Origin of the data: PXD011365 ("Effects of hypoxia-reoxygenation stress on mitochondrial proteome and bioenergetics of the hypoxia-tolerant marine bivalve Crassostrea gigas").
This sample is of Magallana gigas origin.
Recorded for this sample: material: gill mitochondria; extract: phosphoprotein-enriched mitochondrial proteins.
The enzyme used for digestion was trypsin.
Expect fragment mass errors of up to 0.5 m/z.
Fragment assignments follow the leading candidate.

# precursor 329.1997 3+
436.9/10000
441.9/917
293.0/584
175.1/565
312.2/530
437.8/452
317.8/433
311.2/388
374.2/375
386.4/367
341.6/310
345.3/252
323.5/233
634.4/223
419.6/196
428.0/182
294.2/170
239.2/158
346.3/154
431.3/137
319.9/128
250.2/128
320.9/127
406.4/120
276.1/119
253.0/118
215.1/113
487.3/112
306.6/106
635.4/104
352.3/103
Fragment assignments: {"374.2": "y3", "634.4": "y5", "317.8": "y5++", "386.4": "y6++", "436.9": "y7++", "323.5": "p-H2O+++", "635.4": "y5 M+1"}
Potential peptides:
  ITHFLNIK | secure, 99%
PTMs: none
Precursor mass error: +1.6 ppm
Intensity explained: 66%
Cleavages seen: 4 of 7
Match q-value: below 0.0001
Precursor neutral mass: 984.577 Da
Order taken from the database: F4-L5, N6-K8